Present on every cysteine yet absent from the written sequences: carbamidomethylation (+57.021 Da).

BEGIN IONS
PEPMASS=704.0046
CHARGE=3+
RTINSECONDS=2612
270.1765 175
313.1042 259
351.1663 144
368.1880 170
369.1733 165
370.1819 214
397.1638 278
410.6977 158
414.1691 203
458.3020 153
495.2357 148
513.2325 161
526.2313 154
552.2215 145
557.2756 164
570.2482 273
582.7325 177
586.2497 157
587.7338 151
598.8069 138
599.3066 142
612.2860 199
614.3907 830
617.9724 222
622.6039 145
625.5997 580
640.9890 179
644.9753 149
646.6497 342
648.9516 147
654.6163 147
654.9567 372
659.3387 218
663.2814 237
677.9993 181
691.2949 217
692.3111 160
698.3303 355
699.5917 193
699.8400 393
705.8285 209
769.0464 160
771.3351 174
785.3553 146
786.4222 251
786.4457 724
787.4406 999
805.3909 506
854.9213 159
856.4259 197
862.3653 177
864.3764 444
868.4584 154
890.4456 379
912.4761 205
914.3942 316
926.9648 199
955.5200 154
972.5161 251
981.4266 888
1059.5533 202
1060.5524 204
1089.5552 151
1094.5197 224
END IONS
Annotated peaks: y4 at 458.3020, y6 at 614.3907, y8 at 786.4457, y9 at 972.5161, y10 at 1059.5533, y11++ at 598.8069, y14++ at 805.3909, y15++ at 854.9213, y16++ at 890.4456, y18+++ at 646.6497, b8 at 785.3553, b9 at 914.3942, b10++ at 526.2313, b13++ at 691.2949, b17++ at 862.3653, precursor-NH3+++ at 698.3303, y11++ isotope at 599.3066, y10 isotope at 1060.5524
Leading candidate: DGSAAVHFEHSWGDGVAVLR
Certainty: 0.99
Modified residues: none
Monoisotopic mass: 2109.0028 Da
Precursor error: -5.1 ppm
Share of listed intensity explained: 33%
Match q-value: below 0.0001
Precursor neutral mass: 2108.992 Da

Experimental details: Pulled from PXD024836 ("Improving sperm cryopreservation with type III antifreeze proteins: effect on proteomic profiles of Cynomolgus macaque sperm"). Sample conditions: organism: Macaca fascicularis; material: sperm. For digestion, trypsin was used. Spectra from timsTOF Pro.